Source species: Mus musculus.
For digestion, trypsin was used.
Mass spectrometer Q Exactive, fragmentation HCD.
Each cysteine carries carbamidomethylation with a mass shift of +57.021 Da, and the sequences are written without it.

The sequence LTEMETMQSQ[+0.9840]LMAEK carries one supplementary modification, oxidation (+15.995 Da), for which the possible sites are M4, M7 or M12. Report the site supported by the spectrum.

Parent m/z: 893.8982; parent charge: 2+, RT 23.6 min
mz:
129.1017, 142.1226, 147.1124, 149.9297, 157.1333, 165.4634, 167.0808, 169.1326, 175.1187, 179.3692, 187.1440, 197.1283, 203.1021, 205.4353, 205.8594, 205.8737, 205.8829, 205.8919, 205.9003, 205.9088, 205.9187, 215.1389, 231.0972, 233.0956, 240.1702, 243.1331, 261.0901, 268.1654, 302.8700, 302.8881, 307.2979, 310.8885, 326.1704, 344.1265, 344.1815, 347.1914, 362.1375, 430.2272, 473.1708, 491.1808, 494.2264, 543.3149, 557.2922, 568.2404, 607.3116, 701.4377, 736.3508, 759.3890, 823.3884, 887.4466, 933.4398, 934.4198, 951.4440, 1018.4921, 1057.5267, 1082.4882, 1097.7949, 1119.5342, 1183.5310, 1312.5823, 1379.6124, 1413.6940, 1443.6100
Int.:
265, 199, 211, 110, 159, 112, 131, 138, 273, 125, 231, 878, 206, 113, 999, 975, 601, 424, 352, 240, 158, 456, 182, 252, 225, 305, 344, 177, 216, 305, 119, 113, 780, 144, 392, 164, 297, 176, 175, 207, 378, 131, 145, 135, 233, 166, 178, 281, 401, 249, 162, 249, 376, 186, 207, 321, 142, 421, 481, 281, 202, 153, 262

It is M12, and not M7, that fits y4 at 494.2264, y7 at 823.3884 and y8 at 951.4440. Ion evidence (y4 at 494.2264, y7 at 823.3884 and y10 at 1183.5310) fits M12, not M4. The site turns out to be M12: LTEMETMQSQ[+0.9840]LM[+15.9949]AEK.

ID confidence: firm
Peaks accounted for: 129.1017 y1-H2O, 147.1124 y1, 187.1440 a2, 197.1283 b2-H2O, 215.1389 b2, 326.1704 b3-H2O, 344.1265 internal TEM-H2O, 344.1815 b3, 347.1914 y3, 362.1375 internal TEM, 430.2272 y4-CH4SO, 491.1808 internal TEME, 494.2264 y4, 543.3149 y5-CH4SO, 607.3116 y5, 736.3508 y6, 759.3890 y7-CH4SO, 823.3884 y7, 887.4466 y8-CH4SO, 933.4398 y8-H2O, 934.4198 y8-NH3, 951.4440 y8, 1018.4921 y9-CH4SO, 1082.4882 y9, 1119.5342 y10-CH4SO, 1183.5310 y10, 1312.5823 y11, 1379.6124 y12-CH4SO, 1443.6100 y12